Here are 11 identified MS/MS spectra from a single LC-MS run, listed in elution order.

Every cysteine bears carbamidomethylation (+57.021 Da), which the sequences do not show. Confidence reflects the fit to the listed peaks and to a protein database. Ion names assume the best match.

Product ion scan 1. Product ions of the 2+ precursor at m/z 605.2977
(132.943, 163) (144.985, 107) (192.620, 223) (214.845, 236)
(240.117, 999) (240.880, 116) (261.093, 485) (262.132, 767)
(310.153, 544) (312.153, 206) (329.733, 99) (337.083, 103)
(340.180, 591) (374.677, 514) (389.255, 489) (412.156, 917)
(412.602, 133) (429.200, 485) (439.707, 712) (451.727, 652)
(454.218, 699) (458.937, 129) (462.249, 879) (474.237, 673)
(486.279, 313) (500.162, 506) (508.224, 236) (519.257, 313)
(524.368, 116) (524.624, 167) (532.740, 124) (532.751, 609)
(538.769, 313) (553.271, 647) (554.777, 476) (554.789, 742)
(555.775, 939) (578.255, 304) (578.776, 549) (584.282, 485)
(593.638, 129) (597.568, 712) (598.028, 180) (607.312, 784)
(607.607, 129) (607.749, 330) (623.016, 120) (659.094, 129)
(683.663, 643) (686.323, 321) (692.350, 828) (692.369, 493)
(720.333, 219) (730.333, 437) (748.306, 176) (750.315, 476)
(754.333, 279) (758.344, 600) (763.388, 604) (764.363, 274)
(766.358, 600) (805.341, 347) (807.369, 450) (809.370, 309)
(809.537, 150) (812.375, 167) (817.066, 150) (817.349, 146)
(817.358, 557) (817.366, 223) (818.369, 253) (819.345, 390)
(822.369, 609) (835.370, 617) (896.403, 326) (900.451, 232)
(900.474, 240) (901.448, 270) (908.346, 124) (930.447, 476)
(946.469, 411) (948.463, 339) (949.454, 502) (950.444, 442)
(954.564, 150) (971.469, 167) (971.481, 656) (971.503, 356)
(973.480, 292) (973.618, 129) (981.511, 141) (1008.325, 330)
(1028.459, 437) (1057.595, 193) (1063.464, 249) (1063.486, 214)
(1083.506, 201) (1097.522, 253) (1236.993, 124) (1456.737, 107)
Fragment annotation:
462.249  y4
692.350  y6
763.388  y7
900.451  y8
971.481  y9
554.777  y10++
310.153  b3
374.677  b7++
835.370  b8
948.463  b9
1063.486  b10
429.200  b4-H2O
730.333  b7-H2O
817.358  b8-H2O
930.447  b9-H2O
Best match: THAHATESIDK
Chance of being right: 99%
Mods: none; Precursor neutral mass: 1208.581 Da; Stretches of unproven order: T6-E7

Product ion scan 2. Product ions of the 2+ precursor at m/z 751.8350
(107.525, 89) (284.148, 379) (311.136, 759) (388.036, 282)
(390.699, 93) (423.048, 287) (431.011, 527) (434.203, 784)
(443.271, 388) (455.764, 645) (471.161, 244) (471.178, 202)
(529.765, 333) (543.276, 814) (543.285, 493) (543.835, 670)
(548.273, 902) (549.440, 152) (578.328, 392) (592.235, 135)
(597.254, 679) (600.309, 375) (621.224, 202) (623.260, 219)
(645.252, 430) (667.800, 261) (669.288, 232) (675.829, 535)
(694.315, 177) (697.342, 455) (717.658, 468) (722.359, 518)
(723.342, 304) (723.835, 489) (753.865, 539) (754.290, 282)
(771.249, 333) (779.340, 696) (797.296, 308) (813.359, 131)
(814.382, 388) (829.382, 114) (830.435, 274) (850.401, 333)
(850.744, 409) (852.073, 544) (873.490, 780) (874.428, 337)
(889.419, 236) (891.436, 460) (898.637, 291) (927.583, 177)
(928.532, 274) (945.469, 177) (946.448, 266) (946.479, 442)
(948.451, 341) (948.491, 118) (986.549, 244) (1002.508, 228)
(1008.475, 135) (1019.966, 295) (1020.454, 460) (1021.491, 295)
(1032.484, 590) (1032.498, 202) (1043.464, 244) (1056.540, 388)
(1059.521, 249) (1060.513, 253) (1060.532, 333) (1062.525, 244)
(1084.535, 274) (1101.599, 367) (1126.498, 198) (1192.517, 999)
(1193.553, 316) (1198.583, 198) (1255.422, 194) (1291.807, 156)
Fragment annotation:
830.435  y8
945.469  y9
1032.498  y10
1192.517  y11
311.136  b2
471.178  b3
669.288  y12-H2O++
Best match: FYCSDNGQAEIAK
Chance of being right: 90%
Mods: only the fixed ones; Precursor neutral mass: 1501.655 Da; Stretches of unproven order: F1-Y2, N6-K13

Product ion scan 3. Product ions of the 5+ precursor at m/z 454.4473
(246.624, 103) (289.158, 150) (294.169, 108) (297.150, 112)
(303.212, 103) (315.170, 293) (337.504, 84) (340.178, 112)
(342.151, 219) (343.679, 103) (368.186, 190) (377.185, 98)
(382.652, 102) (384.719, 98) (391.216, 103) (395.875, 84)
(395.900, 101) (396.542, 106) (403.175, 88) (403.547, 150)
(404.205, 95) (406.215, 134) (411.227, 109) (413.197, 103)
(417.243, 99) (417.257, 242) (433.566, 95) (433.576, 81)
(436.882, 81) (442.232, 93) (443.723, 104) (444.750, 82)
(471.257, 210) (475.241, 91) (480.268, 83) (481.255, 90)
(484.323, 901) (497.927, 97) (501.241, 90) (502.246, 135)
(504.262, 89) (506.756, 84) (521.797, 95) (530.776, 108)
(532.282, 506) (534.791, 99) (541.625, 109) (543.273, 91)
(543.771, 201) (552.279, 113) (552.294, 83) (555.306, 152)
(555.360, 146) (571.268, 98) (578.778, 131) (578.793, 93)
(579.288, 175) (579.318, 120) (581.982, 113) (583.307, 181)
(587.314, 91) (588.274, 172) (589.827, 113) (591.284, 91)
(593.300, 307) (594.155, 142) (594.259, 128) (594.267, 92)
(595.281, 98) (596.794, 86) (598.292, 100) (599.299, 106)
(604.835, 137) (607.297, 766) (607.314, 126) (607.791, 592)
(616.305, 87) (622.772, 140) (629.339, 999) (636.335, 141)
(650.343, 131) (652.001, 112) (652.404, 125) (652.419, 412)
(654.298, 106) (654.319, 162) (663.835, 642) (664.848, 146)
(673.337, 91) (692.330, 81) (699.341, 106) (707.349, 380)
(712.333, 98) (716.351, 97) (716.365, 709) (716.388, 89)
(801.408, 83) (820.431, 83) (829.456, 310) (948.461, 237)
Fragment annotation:
303.212  y2
417.257  y3
532.282  y4
629.339  y5
315.170  y5++
716.365  y6
829.456  y7
583.307  b6
663.835  b12++
820.431  b15++
699.341  y6-NH3
404.205  b8-H2O++
502.246  VHHQ internal
Best match: LGFHAGLEVHHQIISPDNRK
Chance of being right: 90%
Mods: none; Precursor neutral mass: 2267.200 Da; Stretches of unproven order: L1-G6, L7-Q12, R19-K20

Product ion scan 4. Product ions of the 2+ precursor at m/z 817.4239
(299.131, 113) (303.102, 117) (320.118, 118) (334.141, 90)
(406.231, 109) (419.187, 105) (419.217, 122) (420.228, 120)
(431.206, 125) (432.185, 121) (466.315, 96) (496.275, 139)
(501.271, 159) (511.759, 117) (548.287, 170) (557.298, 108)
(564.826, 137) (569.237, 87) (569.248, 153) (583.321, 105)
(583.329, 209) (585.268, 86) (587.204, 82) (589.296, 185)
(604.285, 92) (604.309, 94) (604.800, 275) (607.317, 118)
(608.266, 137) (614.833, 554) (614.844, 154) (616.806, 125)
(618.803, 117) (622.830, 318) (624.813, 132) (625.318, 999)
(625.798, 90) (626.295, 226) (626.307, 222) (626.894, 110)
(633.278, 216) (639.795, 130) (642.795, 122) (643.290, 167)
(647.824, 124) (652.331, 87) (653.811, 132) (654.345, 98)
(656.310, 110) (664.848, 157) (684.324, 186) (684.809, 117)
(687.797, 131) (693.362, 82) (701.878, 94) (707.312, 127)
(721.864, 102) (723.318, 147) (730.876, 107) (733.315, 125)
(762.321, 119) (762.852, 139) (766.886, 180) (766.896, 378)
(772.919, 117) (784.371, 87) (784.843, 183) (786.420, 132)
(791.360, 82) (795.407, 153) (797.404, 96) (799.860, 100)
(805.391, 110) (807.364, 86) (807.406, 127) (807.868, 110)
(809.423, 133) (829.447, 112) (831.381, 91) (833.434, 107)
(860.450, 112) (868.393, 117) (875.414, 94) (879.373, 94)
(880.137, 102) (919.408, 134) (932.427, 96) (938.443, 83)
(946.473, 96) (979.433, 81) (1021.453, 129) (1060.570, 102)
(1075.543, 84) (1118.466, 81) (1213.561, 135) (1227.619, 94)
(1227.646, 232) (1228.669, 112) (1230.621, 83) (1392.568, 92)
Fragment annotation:
420.228  y3
548.287  y4
805.391  y6
693.362  y11++
766.896  y12++
829.447  b7
583.329  b5-H2O
406.231  b7-H2O++
Best match: TFRPVIDQEQCIK
Chance of being right: 90%
Mods: only the fixed ones; Precursor neutral mass: 1632.833 Da; Stretches of unproven order: R3-D7, Q8-E9, C11-K13

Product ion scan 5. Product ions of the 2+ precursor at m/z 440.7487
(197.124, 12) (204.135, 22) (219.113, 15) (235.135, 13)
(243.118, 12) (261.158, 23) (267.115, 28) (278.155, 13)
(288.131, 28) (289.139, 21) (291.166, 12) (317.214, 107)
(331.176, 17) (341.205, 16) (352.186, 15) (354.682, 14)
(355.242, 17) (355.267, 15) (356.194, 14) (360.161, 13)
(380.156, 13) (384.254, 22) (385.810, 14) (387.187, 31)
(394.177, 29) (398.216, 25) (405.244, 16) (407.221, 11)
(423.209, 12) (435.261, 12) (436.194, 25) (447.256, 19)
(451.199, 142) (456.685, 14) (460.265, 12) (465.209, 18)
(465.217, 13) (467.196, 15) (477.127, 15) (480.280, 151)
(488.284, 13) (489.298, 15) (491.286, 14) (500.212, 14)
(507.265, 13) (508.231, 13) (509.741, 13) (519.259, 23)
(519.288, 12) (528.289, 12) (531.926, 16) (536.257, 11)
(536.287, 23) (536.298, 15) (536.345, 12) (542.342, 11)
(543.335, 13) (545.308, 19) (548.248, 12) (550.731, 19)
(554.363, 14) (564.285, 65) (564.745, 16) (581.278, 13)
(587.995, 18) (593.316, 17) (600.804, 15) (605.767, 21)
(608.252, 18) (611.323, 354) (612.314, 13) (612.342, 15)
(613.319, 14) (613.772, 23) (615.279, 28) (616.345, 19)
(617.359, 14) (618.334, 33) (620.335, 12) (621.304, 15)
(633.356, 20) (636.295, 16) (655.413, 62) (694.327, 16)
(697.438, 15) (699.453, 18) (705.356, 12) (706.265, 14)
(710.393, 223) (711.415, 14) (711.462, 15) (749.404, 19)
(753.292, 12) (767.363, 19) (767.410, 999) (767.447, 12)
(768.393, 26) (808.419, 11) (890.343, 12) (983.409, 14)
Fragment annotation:
204.135  y2
317.214  y3
480.280  y4
611.323  y5
710.393  y6
767.410  y7
564.285  b5
536.287  a5
394.177  VMY internal
451.199  GVMY internal
465.217  MYLG internal
507.265  VMYL internal
Best match: IGVMYLGK
Chance of being right: 99%
Mods: none; Precursor neutral mass: 879.483 Da; Stretches of unproven order: G7-K8

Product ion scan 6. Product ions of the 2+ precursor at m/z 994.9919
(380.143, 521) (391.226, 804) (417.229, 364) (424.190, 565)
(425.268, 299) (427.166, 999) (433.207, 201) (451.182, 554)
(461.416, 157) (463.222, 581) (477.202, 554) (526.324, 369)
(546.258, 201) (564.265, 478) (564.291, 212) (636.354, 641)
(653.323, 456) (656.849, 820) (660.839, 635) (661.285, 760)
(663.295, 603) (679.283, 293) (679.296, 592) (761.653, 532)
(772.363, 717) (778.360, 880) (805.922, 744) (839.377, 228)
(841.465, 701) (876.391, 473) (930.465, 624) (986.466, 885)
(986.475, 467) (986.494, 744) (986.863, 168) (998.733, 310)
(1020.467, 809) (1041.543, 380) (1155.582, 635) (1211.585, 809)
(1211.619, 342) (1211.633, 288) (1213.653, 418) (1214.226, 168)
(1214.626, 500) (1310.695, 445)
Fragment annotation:
425.268  y3
1211.619  y12
1310.695  y13
930.465  y18++
380.143  b3
451.182  b4
564.265  b5
679.296  b6
778.360  b7
1020.467  b11
546.258  b5-H2O
661.285  b6-H2O
986.475  precursor-NH3++
463.222  YALD internal
Best match: ESYALDVGGGAESLNTIHR
Chance of being right: 90%
Mods: none; Precursor neutral mass: 1987.969 Da; Stretches of unproven order: S2-Y3, G8-A11, E12-T16, I17-R19

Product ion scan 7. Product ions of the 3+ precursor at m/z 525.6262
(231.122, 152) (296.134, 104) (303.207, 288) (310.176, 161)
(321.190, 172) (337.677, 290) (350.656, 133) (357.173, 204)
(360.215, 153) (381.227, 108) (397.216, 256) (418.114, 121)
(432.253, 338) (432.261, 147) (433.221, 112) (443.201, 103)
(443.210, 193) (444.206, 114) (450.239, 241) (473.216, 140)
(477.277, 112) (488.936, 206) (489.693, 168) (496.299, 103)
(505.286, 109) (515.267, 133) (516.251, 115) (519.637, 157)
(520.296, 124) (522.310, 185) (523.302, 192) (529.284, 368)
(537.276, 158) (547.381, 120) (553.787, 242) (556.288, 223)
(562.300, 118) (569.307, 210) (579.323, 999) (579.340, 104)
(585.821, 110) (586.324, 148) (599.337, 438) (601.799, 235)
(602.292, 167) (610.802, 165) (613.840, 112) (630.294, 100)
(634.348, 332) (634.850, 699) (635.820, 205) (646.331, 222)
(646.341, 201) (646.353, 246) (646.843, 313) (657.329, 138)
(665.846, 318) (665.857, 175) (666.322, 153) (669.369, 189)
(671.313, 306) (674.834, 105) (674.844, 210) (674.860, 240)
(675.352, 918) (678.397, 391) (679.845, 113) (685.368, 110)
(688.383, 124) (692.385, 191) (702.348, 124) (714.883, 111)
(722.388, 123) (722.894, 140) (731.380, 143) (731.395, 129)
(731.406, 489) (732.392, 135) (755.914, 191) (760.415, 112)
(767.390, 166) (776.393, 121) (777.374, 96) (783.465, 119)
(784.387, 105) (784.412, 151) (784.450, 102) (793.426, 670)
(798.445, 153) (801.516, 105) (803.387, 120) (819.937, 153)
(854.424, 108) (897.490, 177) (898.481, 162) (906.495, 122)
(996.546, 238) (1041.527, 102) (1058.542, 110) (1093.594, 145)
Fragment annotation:
432.253  y3
579.323  y4
678.397  y5
793.426  y6
397.216  y6++
906.495  y7
646.341  y10++
674.860  y11++
450.239  y11+++
731.395  y12++
522.310  b5
669.369  b6
897.490  b8
996.546  b9
714.883  b12++
562.300  y4-NH3
776.393  y6-NH3
569.307  y9-NH3++
665.846  y11-H2O++
722.388  y12-H2O++
722.894  y12-NH3++
296.134  GHT internal
433.221  FER internal
443.201  GHTF internal
646.843  y10++ isotope
Best match: IIGHTFIDVFERK
Chance of being right: 99%
Mods: none; Precursor neutral mass: 1573.857 Da; Stretches of unproven order: H4-T5, E11-R12

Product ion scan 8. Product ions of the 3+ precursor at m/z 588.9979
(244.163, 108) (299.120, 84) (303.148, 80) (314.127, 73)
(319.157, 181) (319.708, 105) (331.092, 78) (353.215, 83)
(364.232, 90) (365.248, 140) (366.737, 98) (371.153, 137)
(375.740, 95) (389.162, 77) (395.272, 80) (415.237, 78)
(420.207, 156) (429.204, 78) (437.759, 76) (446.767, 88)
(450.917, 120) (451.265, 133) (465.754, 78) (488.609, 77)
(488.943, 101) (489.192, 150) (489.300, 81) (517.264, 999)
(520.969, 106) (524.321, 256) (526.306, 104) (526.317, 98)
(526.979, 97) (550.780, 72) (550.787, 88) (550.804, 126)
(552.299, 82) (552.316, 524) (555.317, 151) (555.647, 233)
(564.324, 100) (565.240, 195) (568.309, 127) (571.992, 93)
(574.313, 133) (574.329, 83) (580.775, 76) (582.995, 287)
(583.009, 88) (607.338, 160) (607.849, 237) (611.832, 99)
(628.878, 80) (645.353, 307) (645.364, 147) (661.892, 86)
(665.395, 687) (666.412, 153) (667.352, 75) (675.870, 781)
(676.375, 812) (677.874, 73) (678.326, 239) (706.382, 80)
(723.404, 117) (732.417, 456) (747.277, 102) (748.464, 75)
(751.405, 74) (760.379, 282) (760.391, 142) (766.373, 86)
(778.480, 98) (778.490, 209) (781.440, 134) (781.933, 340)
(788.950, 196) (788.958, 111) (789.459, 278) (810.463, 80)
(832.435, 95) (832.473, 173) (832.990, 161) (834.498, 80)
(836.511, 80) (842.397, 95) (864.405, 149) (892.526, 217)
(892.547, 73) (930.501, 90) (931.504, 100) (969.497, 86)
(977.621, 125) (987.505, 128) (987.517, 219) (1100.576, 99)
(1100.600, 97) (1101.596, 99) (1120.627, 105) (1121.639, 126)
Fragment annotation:
319.157  y3
420.207  y4
517.264  y5
645.353  y6
760.379  y7
930.501  y9
465.754  y9++
987.505  y10
1100.600  y11
550.804  y11++
607.338  y12++
675.870  y13++
732.417  y14++
488.609  y14+++
788.958  y15++
526.306  y15+++
832.473  y16++
555.317  y16+++
552.316  b5
665.395  b6
778.480  b7
892.526  b9
446.767  b9++
1120.627  b11
781.440  b15++
969.497  y10-H2O
667.352  y13-NH3++
723.404  y14-H2O++
437.759  b9-H2O++
524.321  a5
582.995  precursor-H2O+++
364.232  LLH internal
451.265  SLLH internal
488.943  y14+++ isotope
555.647  y16+++ isotope
676.375  y13++ isotope
931.504  y9 isotope
1101.596  y11 isotope
1121.639  b11 isotope
Best match: TSLLHILGGLDKPTDGK
Chance of being right: 99%
Mods: none; Precursor neutral mass: 1763.972 Da; Stretches of unproven order: G16-K17

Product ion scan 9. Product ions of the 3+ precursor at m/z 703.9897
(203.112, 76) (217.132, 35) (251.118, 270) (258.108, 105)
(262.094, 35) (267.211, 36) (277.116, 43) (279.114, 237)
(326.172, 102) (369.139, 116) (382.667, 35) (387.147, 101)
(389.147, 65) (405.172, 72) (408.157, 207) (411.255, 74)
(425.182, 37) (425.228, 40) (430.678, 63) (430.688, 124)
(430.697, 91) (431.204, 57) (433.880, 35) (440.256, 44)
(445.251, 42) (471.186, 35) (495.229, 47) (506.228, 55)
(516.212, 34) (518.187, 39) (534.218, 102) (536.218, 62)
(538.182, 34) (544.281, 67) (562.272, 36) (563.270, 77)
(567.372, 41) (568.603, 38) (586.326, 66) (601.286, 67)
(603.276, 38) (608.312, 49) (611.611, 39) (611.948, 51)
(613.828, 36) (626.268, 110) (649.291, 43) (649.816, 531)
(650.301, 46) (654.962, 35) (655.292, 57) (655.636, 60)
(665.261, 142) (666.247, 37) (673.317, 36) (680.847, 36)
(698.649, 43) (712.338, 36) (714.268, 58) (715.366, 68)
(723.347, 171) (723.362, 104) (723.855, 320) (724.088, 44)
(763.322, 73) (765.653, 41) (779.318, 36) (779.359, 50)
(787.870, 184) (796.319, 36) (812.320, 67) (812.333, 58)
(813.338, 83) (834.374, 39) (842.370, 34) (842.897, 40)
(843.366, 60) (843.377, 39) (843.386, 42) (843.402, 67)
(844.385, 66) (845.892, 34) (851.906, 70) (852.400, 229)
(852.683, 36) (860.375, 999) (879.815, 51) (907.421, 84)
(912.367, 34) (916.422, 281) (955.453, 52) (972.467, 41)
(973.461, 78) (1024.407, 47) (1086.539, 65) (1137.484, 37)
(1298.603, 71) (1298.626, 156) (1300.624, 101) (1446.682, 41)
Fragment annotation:
495.229  y4
626.268  y5
763.322  y6
860.375  y7
430.688  y7++
973.461  y8
1086.539  y9
601.286  y10++
1298.626  y11
649.816  y11++
723.347  y12++
787.870  y13++
851.906  y14++
916.422  y15++
654.962  y16+++
279.114  b2
408.157  b3
536.218  b4
665.261  b5
812.333  b6
1024.407  b8
1137.484  b9
842.370  y7-H2O
955.453  y8-H2O
779.359  y13-NH3++
842.897  y14-H2O++
843.386  y14-NH3++
907.421  y15-H2O++
843.366  b14-NH3++
251.118  a2
258.108  EQ internal
277.116  EF internal
326.172  PDL internal
389.147  MEQ internal
518.187  MEQE internal
534.218  EQEF internal
714.268  PHMSTC internal
655.292  y16+++ isotope
Best match: FMEQEFPDLIPHMSTCK
Chance of being right: 99%
Mods: only the fixed ones; Precursor neutral mass: 2108.947 Da; Stretches of unproven order: S14-K17

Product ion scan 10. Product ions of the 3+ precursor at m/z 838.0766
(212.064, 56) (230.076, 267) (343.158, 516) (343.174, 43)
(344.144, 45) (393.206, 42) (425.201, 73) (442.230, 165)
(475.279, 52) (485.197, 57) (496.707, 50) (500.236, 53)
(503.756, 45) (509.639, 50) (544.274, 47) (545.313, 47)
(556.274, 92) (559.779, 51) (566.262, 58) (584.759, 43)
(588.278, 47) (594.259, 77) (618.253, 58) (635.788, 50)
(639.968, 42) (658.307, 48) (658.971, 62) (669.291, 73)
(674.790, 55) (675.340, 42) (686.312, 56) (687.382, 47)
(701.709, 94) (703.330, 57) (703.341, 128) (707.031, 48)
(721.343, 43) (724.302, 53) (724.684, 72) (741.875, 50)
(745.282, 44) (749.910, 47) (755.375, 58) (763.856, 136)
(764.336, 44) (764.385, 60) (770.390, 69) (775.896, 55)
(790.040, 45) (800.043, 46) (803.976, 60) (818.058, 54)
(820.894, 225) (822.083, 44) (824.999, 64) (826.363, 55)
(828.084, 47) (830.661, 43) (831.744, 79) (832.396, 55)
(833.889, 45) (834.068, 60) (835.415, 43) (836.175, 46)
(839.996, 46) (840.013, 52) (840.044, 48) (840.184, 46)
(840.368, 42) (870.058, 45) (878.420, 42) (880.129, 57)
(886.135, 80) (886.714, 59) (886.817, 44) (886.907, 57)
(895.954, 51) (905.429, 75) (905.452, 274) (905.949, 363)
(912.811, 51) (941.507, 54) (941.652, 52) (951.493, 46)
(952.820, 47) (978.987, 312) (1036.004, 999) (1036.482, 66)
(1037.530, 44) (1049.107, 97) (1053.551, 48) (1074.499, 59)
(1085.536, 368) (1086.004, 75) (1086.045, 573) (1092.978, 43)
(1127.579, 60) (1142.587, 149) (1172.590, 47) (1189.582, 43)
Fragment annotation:
425.201  y3
594.259  y9++
763.856  y12++
905.452  y15++
978.987  y16++
1036.004  y17++
1085.536  y18++
230.076  b2
343.158  b3
442.230  b4
556.274  b5
703.341  b6
212.064  b2-H2O
686.312  b6-NH3
832.396  precursor-NH3+++
905.949  y15++ isotope
1086.045  y18++ isotope
Best match: DNLVNFGILPLEFKNEEDYDK
Chance of being right: 90%
Mods: none; Precursor neutral mass: 2511.208 Da; Stretches of unproven order: D1-N2, G7-L9, P10-E12, F13-D18, Y19-K21

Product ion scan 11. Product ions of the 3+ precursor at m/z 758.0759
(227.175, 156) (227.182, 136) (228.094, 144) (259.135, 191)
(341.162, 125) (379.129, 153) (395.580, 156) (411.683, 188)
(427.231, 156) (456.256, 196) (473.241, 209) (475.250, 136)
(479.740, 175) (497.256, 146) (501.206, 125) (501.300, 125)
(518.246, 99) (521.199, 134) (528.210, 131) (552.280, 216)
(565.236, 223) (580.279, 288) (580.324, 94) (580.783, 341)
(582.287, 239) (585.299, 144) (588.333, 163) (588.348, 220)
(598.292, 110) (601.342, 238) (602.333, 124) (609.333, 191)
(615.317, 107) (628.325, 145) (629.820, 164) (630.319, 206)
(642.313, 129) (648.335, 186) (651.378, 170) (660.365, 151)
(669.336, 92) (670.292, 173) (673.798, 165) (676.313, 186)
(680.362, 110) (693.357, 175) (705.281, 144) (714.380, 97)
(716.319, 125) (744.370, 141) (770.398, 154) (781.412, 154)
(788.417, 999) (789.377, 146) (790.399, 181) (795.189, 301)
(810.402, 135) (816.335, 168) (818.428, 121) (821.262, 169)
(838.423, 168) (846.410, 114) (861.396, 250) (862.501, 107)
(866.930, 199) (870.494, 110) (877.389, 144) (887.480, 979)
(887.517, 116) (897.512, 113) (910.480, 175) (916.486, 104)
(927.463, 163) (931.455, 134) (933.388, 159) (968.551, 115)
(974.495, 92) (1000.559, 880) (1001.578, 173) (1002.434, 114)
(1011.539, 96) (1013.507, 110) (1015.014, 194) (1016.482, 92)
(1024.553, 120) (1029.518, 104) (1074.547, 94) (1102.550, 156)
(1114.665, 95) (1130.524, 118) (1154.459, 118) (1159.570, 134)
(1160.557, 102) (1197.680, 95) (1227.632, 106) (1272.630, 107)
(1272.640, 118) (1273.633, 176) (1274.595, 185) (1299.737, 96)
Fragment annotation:
475.250  y5
588.333  y6
788.417  y8
887.480  y9
1000.559  y10
227.175  b2
518.246  b4
676.313  b6
846.410  b8
1272.640  b12
770.398  y8-H2O
1015.014  y20-NH3++
818.428  a8
427.231  LGQQ internal
1273.633  b12 isotope
Best match: IIMCSALGQQGLLVEAIEAGAK
Chance of being right: 99%
Mods: only the fixed ones; Precursor neutral mass: 2271.206 Da; Stretches of unproven order: M3-C4, S5-A6, L7-G8, Q9-L12, E15-A16, E18-K22

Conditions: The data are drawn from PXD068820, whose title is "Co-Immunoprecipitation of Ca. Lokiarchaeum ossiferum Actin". The sample was sourced from Candidatus Lokiarchaeum ossiferum. The study asks which proteins interact with the archaeal actin homologue (Lokiactin) in the Asgard archaeon Candidatus Lokiarchaeum ossiferum, as part of work on actin-dependent protrusion dynamics and crawling motility. Formaldehyde-crosslinked enrichment cultures were lysed, and Lokiactin complexes were immunoprecipitated with an anti-Lokiactin antibody, with IgG beads as the negative control, in replicate pull-downs. Digested with trypsin. Acquisition instrument: timsTOF HT.